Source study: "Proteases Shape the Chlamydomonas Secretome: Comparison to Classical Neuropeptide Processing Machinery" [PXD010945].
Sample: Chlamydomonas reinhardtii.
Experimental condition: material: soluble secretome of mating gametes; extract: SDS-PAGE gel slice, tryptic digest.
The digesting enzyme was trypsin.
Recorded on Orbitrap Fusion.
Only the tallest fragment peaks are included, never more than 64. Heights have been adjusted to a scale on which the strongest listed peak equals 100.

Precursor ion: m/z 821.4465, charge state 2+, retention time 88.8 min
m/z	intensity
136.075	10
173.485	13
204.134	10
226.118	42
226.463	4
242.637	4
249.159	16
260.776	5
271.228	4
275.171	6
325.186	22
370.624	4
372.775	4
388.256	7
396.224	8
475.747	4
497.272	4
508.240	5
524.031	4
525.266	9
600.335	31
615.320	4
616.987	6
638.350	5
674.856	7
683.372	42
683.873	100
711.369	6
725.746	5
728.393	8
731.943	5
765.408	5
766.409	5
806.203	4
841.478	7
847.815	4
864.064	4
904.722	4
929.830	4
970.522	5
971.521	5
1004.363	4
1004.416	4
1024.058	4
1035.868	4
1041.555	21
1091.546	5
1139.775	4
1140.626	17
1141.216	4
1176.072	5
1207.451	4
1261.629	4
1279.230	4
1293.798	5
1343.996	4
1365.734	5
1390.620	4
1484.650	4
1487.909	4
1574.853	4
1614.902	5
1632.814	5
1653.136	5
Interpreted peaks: y2 +GK 204.134, y3 +A 275.171, y4 +L 388.256, y6 +PD 600.335, y7 +Q 728.393, y8 +L 841.478, y9 +E 970.522, y10 +A 1041.555, y11 +V 1140.626, y13 +PQ 1365.734, y13^2 683.372, y7-17 711.369, y13-17^2 674.856, a2 249.159, internal PQV 325.186, internal PQVA 396.224, internal PQVAE 525.266, internal PQVAEL 638.350, imm. Y 136.075, y9 M+1 971.521
Top hit: LYPQVAELQPDLAGK
Probability: 99%
Alternatives: -
Modifications: none | Elemental formula: C75H120N18O23 | Theoretical neutral mass: 1640.8774 Da | Precursor error: +0.7 ppm | Explained intensity: 42% | Bonds covered: 10 of 14 | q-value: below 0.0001 | Precursor neutral mass: 1640.878 Da